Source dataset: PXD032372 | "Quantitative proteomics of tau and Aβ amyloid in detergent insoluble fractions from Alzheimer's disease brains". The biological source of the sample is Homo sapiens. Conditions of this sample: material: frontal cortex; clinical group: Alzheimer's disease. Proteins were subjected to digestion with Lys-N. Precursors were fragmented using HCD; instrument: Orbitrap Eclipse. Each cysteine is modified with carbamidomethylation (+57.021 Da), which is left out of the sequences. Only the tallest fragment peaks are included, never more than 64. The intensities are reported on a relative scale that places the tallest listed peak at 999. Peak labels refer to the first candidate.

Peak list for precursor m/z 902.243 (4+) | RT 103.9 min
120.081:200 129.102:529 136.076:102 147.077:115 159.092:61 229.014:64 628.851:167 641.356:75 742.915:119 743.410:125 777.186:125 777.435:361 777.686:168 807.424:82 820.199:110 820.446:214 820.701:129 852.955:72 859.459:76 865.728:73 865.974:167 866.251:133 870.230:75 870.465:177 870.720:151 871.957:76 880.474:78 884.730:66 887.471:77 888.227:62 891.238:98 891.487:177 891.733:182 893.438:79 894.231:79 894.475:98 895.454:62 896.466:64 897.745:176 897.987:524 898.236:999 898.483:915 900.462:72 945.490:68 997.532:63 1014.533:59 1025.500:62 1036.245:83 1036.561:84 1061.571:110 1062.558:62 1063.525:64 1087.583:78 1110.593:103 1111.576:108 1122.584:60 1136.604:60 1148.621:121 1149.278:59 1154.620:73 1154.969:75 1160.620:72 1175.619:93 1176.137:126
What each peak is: 147.077 is y1 +Q, 628.851 is y11^2, 742.915 is y13^2 +LD, 807.424 is y14^2 +E, 871.957 is y15^2 +E, 820.199 is y29^4, 641.356 is b12^2, 1061.571 is b19^2, 1175.619 is b21^2 +LD, 945.490 is b25^3, 997.532 is b26^3 +R, 1154.620 is y20-17^2, 897.745 is parent-18^4, 897.987 is parent-17^4, 743.410 is y13^2 13C, 820.446 is y29^4 13C, 820.701 is y29^4 13C2, 898.236 is parent-17^4 13C, 898.483 is parent-17^4 13C2
Best match: KAEGDVAALNRRIQLVEEELDRAQERLATALQ (90%)
Modified residues: none
Calculated monoisotopic mass: 3604.9285 Da
Explained intensity: 46%
Bonds covered: 9 of 31
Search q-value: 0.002
Measured neutral mass: 3604.943 Da
Residues the ladder does not order: K1-E3, G4-R12, I13-E17, L20-D21, R22-E25, L27-L31